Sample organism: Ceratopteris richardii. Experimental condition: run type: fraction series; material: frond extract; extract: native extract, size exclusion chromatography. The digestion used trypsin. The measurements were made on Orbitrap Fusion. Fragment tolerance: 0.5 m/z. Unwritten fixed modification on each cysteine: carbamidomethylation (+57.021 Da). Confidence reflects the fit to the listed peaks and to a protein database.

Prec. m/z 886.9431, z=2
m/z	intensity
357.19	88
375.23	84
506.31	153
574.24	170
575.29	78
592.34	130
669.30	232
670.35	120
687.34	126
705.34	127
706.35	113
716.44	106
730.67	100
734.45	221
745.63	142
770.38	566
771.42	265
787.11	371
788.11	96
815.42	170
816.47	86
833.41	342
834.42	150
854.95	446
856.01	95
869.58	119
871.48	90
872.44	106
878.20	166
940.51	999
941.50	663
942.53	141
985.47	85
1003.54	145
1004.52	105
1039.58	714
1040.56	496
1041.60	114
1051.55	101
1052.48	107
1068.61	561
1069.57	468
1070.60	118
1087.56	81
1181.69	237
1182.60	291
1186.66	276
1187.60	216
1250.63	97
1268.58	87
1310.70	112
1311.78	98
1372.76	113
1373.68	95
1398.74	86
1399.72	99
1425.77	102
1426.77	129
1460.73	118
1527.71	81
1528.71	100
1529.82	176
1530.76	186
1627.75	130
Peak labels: 375.23 y(3); 506.31 y(4); 669.30 y(5); 770.38 y(6); 940.51 y(8); 1068.61 y(9); 1181.69 y(10); 1310.70 y(11); 1425.77 y(12); 787.11 y(13)^2; 592.34 b(5); 705.34 b(6); 833.41 b(7); 1003.54 b(9); 1398.74 b(12); 1527.71 b(13); 357.19 y(3)-18; 1051.55 y(9)-17; 574.24 b(5)-18; 687.34 b(6)-18; 815.42 b(7)-18; 872.44 b(8)-18; 985.47 b(9)-18; 1087.56 b(10)-17; 1250.63 b(11)-17; 878.20 precursor-18^2; 670.35 y(5) 13C; 771.42 y(6) 13C; 816.47 b(7)-18 13C; 834.42 b(7) 13C; 941.50 y(8) 13C; 1004.52 b(9) 13C; 1069.57 y(9) 13C; 1311.78 y(11) 13C
ID: LSFDELQGLTYMEVK
Match confidence: almost certain, 99%
Close rivals: -
Molecular formula: C80H125N17O26S
Monoisotopic mass: 1771.8702 Da
Protein's organism: Ceratopteris richardii